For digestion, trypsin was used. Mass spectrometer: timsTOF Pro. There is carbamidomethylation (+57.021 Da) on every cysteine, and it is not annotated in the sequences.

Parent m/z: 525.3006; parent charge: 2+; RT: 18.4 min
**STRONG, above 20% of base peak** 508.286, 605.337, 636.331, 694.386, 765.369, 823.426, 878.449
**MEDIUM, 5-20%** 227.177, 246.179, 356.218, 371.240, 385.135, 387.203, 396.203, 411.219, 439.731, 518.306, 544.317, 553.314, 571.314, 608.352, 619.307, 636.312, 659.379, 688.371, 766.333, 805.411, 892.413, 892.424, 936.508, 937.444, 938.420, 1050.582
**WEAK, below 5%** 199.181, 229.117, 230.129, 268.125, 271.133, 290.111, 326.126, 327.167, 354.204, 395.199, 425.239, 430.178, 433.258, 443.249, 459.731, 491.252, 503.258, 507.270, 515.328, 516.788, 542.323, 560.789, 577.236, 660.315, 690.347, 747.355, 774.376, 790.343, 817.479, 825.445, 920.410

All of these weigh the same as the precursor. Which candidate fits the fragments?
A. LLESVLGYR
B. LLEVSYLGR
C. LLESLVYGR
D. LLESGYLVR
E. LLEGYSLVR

A, namely LLESVLGYR. Matching the b and y ions to the spectrum gives 9 for A, 7 for B, 7 for C, 6 for D and 5 for E.

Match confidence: 0.99
Ion assignments:
y3	395.199
y4	508.286
y6	694.386
y7	823.426
y8	936.508
b2	227.177
b3	356.218
b4	443.249
b5	542.323
y4-17	491.252
y7-18	805.411
b4-18	425.239
a2	199.181
precursor-17^2	516.788
Probable second peptide in the scan: GLICSFPVR [z=2] - y3 371.240, y4 518.306, y5 605.337, y6 765.369, y7 878.449